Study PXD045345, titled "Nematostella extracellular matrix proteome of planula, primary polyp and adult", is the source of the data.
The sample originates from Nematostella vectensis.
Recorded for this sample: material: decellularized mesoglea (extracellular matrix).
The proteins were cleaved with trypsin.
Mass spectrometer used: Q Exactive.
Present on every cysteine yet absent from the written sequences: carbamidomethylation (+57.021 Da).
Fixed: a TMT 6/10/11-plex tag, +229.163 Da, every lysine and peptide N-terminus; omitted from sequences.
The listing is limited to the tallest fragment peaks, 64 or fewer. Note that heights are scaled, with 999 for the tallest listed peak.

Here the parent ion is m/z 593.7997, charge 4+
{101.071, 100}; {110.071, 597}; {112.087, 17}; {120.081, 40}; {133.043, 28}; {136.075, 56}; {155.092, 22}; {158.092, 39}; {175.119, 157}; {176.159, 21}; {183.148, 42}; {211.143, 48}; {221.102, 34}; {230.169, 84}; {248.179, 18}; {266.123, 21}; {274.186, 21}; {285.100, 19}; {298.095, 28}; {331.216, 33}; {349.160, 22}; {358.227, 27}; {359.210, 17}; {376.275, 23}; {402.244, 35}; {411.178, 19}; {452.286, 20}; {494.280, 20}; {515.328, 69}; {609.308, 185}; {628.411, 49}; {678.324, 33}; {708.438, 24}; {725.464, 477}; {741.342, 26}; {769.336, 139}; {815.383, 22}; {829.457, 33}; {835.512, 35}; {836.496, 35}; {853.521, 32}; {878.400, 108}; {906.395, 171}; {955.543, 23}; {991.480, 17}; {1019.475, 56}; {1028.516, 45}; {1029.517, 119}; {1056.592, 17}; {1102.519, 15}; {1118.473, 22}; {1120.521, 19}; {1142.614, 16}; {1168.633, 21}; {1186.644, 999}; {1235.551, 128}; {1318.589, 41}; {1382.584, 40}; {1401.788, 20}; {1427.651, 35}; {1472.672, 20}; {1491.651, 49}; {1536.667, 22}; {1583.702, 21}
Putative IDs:
#1 TYDCHITDM(+15.99)HQPLLQVR | 99%
Mods: oxidation on M9 | Formula: C99[13C]4H163N28[15N]O31S2 | Theoretical neutral mass: 2371.1616 Da | Backbone bonds with an ion: 16 of 16 | Source protein: Dicer 1 (U3MHS9) | Protein's organism: Nematostella vectensis | Precursor neutral mass: 2371.170 Da | Stretches of unproven order: none
Ions assigned: [(101.071, "imm(Q)"), (110.071, "imm(H)"), (112.087, "imm(R-NH3)"), (133.043, "imm(C(cam))"), (136.075, "imm(Y)"), (158.092, "y(1)-NH3"), (175.119, "y(1)"), (183.148, "internal PL-CO"), (211.143, "internal PL"), (230.169, "intact tag"), (266.123, "internal HQ"), (274.186, "y(2)"), (285.100, "internal M(+15.99)H"), (298.095, "internal CH"), (331.216, "b(1)"), (402.244, "y(3)"), (411.178, "internal CHI"), (452.286, "internal QPLL"), (494.280, "b(2)"), (515.328, "y(4)"), (609.308, "b(3)"), (628.411, "y(5)"), (708.438, "y(6)-NH3"), (725.464, "y(6)"), (741.342, "a(4)"), (769.336, "b(4)"), (836.496, "y(7)-NH3"), (853.521, "y(7)"), (878.400, "a(5)"), (906.395, "b(5)"), (991.480, "a(6)"), (1019.475, "b(6)"), (1102.519, "b(7)-H2O"), (1120.521, "b(7)"), (1235.551, "b(8)"), (1318.589, "b(9)-CH4SO"), (1382.584, "b(9)"), (1583.702, "b(11)-CH4SO")]